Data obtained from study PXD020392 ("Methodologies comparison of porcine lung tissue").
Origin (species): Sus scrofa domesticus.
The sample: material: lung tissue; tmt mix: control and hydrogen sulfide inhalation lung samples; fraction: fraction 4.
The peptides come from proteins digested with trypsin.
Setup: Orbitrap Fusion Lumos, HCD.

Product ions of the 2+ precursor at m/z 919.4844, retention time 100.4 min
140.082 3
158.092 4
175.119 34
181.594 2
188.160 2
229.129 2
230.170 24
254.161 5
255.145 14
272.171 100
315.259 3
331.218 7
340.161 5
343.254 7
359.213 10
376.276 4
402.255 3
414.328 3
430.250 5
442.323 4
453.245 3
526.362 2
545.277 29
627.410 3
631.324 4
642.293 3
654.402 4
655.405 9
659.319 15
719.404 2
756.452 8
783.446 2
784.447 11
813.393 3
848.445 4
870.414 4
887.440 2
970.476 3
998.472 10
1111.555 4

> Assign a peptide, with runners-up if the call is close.
[TMT6plex]-EADNPGGQLVLAGDPR (prob. 99%)

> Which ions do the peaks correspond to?
y2 272.17, y1 175.12, b3 545.28, tag ion 230.17, b4 659.32, y2-NH3 255.15, b1 359.21, b8 998.47, a1 331.22, y2-H2O 254.16, int(PGGQ) 340.16, b2 430.25, b7 870.41, b9 1111.56, y1-NH3 158.09, a4 631.32, b6 813.39, int(PGGQL) 453.25, b4-NH3 642.29, a2 402.26, a8 970.48

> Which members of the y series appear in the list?
y1 and y2.

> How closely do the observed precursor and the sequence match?
Using the theoretical m/z of 919.4839, one obtains an error of +0.5 ppm.

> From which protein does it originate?
RNA helicase (MOV10, A0A287B3Q7), residues 759 to 774; number of other genes with the same peptide: 7.

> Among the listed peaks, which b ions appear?
b1, b2, b3, b4, b6, b7, b8 and b9.